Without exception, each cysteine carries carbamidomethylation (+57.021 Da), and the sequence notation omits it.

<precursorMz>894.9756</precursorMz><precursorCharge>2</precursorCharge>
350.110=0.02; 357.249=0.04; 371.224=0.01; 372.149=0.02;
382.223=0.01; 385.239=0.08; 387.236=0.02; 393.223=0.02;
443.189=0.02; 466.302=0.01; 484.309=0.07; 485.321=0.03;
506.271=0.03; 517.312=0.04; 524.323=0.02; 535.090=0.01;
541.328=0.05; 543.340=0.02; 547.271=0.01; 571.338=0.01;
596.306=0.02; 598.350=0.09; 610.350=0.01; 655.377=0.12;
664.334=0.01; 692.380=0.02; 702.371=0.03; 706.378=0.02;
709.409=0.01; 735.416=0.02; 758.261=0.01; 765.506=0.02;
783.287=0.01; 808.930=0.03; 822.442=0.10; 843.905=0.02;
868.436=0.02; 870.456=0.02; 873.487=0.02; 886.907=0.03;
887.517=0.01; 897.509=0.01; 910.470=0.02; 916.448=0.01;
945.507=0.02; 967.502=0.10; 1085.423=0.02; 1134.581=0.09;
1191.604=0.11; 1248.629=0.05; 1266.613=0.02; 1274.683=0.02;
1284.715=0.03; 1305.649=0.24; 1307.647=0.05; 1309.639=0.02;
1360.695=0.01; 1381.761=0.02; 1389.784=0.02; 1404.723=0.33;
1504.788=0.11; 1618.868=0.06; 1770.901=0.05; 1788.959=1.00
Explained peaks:
  517.312 y5
  822.442 y8 +YAA
  1134.581 y12
  1191.604 y13 +G
  596.306 y13²⁺
  1248.629 y14 +G
  1305.649 y15 +G
  1404.723 y16 +V
  808.930 y18²⁺ +LV
  385.239 b4
  484.309 b5 +V
  541.328 b6 +G
  598.350 b7 +G
  655.377 b8 +G
  967.502 b12
  466.302 b5-H2O
  357.249 a4
  1788.959 precursor
Peptide call: TALVVGGGPAGSYAASALAR
Confidence: 0.90
Modifications: none
Chemical formula: C78H129N23O25
Calculated mass: 1787.9530 Da
Matched intensity: 71%
Bonds covered: 8 of 19
Source protein: Non-heme halogenase (PDIGIT_LOCUS13718, A0A9W4UPH7)
Residues: 8-27
Precursor neutral mass: 1787.937 Da
Specificity: one end was not made by the enzyme

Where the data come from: Biological source: Periconia digitata. The sample: strain: Y3 (CNCM I-4278); material: mycelium. Enzyme used for proteolysis: trypsin. Which instrument? timsTOF Pro.